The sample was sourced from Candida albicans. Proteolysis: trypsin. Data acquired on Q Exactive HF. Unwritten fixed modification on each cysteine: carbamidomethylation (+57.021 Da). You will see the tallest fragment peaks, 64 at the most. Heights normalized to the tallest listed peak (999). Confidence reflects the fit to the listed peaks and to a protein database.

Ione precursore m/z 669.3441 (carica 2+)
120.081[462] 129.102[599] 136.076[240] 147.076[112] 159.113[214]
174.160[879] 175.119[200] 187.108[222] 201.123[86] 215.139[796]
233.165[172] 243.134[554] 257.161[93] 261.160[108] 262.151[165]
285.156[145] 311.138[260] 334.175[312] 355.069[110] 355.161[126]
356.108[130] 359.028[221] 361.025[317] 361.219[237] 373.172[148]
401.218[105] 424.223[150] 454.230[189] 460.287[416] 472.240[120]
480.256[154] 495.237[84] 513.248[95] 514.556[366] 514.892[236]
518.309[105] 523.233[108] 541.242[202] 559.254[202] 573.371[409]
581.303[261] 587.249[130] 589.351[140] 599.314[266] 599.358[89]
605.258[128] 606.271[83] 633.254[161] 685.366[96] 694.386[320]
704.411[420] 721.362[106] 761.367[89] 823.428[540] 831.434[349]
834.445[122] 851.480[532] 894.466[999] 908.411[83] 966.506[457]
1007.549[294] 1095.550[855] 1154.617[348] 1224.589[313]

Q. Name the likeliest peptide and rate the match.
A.
1. IEEDFMIVVSR - secure

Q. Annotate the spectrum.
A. 120.081 F immonium, 175.119 y1, 215.139 a2, 243.134 b2, 262.151 y2, 361.219 y3, 460.287 y4, 573.371 y5, 704.411 y6, 851.480 y7, 966.506 y8, 1095.550 y9, 1224.589 y10

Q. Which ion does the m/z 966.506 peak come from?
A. The identity of the m/z 966.506 peak is y8: the last 8 residues (DFMIVVSR), charge 1+.

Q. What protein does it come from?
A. Putative integral membrane protein (FOB64_003303, A0A8H6F4V8), residues 243 to 253; number of other genes with the same peptide: 1.

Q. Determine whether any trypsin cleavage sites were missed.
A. Zero.

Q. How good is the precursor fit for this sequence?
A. The computed m/z is 669.3421; the error is therefore +3.0 ppm.